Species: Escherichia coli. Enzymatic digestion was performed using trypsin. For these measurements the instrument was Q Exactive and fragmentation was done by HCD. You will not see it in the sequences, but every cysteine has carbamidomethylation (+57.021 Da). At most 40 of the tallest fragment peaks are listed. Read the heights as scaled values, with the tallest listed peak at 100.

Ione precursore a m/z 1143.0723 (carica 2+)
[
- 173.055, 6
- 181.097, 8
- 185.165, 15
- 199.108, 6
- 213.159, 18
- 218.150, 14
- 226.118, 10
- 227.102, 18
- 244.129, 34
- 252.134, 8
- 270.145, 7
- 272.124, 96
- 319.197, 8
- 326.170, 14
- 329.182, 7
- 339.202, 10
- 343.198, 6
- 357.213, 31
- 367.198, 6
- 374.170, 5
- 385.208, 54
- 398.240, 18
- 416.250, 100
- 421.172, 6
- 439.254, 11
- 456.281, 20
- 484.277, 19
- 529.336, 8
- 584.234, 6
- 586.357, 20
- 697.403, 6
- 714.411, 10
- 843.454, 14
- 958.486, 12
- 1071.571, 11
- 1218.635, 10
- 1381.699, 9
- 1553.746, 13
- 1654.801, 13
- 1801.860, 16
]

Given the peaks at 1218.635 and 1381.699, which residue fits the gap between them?
Taking the difference yields 163.064, in agreement with tyrosine (Y), residue mass 163.063.

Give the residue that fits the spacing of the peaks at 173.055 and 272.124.
Gap of 99.069 observed, consistent with residue mass 99.068 for valine (V).

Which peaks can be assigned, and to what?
{"y2+ +AK": 218.150, "y3+ +T": 319.197, "y4+ +P": 416.250, "y5+ +L": 529.336, "y6+ +G": 586.357, "y7+ +Q": 714.411, "y8+ +E": 843.454, "y9+ +D": 958.486, "y10+ +L": 1071.571, "y11+ +F": 1218.635, "y12+ +Y": 1381.699, "y14+ +GD": 1553.746, "y15+ +T": 1654.801, "y16+ +F": 1801.860, "b2+ +N[+0.9840]G": 173.055, "b3+ +V": 272.124, "b4+ +L": 385.208, "b5+ +V": 484.277, "y4-H2O+": 398.240, "b4-H2O+": 367.198, "a3+": 244.129, "a4+": 357.213, "a5+": 456.281, "int(PT-H2O)": 181.097, "int(VL-CO)": 185.165, "int(PT)": 199.108, "int(VL)": 213.159, "int(PTA-H2O)": 252.134, "int(PTA)": 270.145, "int(FTGD)": 421.172}

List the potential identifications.
N[+0.9840]GVLVFTGDYFLDEQGLPTAK, probability 0.98

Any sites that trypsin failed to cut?
Zero.